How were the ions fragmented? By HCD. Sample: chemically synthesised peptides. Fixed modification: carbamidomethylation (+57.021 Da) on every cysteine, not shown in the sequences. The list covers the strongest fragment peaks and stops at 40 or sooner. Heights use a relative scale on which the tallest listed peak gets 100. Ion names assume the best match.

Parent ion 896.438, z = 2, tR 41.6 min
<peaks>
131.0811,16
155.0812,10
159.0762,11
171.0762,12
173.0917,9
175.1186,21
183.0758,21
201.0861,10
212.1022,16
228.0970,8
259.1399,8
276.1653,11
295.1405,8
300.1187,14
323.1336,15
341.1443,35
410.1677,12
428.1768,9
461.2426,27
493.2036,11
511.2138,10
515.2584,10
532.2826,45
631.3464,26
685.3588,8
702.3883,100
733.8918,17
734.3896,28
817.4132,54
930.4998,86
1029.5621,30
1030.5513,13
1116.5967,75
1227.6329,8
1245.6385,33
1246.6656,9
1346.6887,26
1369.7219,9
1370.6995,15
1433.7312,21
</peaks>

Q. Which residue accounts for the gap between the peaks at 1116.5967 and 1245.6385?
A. The two peaks differ by 129.0418; this matches glutamate (E), residue mass 129.0426.

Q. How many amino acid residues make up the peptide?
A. The peptide is 18 residues long.

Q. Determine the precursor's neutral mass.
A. 1790.861 Da, calculated as (m/z − 1.00728) × 2.

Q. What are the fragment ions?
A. 131.08 int(GT-CO), 159.08 int(GT), 173.09 a2, 175.12 y1, 183.08 b2-H2O, 201.09 b2, 259.14 y2-NH3, 276.17 y2, 341.14 b4-H2O, 428.18 b5-H2O, 461.24 y4, 515.26 y5-NH3, 532.28 y5, 631.35 y6, 685.36 y7-NH3, 702.39 y7, 817.41 y8, 930.50 y9, 1029.56 y10, 1116.60 y11, 1227.63 y12-H2O, 1245.64 y12, 1346.69 y13, 1433.73 y14

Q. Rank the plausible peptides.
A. EAGTSTESVLDAVAGQTR
Assignment confidence: confident